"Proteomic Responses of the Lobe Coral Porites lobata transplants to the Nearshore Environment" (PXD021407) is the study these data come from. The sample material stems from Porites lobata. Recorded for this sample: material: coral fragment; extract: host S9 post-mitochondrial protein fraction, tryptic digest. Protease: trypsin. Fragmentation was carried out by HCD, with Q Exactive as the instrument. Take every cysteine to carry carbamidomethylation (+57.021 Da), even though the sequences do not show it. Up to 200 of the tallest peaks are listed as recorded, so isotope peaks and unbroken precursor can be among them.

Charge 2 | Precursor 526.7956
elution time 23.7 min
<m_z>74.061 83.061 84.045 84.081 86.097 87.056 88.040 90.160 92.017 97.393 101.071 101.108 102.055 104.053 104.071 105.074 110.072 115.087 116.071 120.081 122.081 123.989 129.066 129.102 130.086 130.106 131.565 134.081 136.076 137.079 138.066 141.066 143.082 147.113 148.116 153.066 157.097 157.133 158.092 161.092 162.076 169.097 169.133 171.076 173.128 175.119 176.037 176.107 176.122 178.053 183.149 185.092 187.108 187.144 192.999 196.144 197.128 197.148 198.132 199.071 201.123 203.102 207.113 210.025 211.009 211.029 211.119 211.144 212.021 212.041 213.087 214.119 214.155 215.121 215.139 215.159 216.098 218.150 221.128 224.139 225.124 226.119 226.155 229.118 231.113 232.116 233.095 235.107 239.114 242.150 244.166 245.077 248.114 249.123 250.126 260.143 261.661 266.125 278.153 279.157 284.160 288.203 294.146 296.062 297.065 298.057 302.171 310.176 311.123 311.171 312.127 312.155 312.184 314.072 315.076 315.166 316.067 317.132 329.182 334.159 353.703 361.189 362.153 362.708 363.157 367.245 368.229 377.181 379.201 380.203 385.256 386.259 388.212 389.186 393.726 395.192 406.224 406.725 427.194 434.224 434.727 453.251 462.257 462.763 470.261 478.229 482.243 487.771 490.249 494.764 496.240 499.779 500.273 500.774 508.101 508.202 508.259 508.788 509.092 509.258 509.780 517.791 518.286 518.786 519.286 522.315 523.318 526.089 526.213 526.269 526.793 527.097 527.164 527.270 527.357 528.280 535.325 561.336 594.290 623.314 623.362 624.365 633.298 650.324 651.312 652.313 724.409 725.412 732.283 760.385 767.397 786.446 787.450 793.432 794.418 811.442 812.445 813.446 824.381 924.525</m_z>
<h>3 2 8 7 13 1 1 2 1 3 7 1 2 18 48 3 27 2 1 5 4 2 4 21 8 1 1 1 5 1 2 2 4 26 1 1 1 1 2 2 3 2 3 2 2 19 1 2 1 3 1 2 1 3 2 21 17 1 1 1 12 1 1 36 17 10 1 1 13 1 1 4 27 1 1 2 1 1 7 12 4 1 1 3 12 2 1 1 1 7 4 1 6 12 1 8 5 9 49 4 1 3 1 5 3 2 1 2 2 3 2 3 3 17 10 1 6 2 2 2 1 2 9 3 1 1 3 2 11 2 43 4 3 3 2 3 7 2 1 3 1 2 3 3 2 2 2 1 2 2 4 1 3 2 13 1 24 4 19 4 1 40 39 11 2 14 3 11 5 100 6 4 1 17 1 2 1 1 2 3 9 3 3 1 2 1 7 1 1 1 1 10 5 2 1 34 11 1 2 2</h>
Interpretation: QLSTTHPIR
Probability: 99%
Mods: none; Error: -0.8 ppm; Cleavages seen: 8 of 8; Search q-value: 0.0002; Order not fixed by the main ion series: none
Fragment assignments:
175.119: y1
288.203: y2
385.256: y3
522.315: y4
261.661: y4(2+)
623.362: y5
312.184: y5(2+)
724.409: y6
362.708: y6(2+)
811.442: y7
406.224: y7(2+)
924.525: y8
242.150: b2
329.182: b3
158.092: y1-NH3
367.245: y3-H2O
368.229: y3-NH3
353.703: y6-H2O(2+)
793.432: y7-H2O
794.418: y7-NH3
224.139: b2-H2O
225.124: b2-NH3
311.171: b3-H2O
312.155: b3-NH3
650.324: b6-H2O
651.312: b6-NH3
101.071: a1
214.155: a2
517.791: prec-H2O(2+)
518.286: prec-NH3(2+)
526.793: prec(2+)
284.160: int LST-H2O
302.171: int LST
427.194: int STTH
74.061: Imm-T
84.045: Imm-Q-NH3
86.097: Imm-L/I
110.072: Imm-H
176.122: y1 13C
215.159: a2 13C
386.259: y3 13C
406.725: y7(2+) 13C
518.786: prec-NH3(2+) 13C
519.286: prec-NH3(2+) 13C2
523.318: y4 13C
624.365: y5 13C
652.313: b6-NH3 13C
725.412: y6 13C
812.445: y7 13C
813.446: y7 13C2